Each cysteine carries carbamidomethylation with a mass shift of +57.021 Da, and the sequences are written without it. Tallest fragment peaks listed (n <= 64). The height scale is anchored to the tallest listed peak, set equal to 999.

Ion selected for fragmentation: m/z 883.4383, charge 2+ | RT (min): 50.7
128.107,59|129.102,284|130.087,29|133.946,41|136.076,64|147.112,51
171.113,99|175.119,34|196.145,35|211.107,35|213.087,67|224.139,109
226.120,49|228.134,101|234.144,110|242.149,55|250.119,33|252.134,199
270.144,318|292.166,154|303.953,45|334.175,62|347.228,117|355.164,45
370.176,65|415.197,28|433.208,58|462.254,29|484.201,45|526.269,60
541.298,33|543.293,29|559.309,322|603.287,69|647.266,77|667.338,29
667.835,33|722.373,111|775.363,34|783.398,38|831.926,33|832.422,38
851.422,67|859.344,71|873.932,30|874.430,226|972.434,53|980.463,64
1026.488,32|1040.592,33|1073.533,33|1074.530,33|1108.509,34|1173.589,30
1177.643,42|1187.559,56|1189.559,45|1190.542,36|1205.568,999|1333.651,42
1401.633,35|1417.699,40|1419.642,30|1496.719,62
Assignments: 128.11 a1, 129.10 y1-H2O, 130.09 y1-NH3, 136.08 imm. Y, 147.11 y1, 213.09 int(PD), 226.12 int(PQ), 234.14 y2, 242.15 a2, 252.13 b2-H2O, 270.14 b2, 292.17 int(YK), 347.23 y3, 355.16 int(PQE), 415.20 b3-H2O, 433.21 b3, 462.25 y4, 484.20 int(PQEE), 541.30 y5-H2O, 543.29 b4-H2O, 559.31 y5, 603.29 y10++, 647.27 int(PQEEY), 667.34 y11++, 667.84 y11++ M+1, 722.37 y6, 851.42 y7, 874.43 prec-H2O++, 980.46 y8, 1026.49 b8-H2O, 1108.51 y9, 1187.56 y10-H2O, 1189.56 b9-H2O, 1190.54 b9-NH3, 1205.57 y10, 1333.65 y11, 1401.63 b11-H2O, 1419.64 b11, 1496.72 y12
Best hit: (ac)-LNYKPQEEYPDLSK
How sure: leaning

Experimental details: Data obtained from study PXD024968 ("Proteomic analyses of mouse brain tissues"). Source organism: Mus musculus. The digestion used trypsin. Fragmentation was carried out by HCD, with Q Exactive HF as the instrument.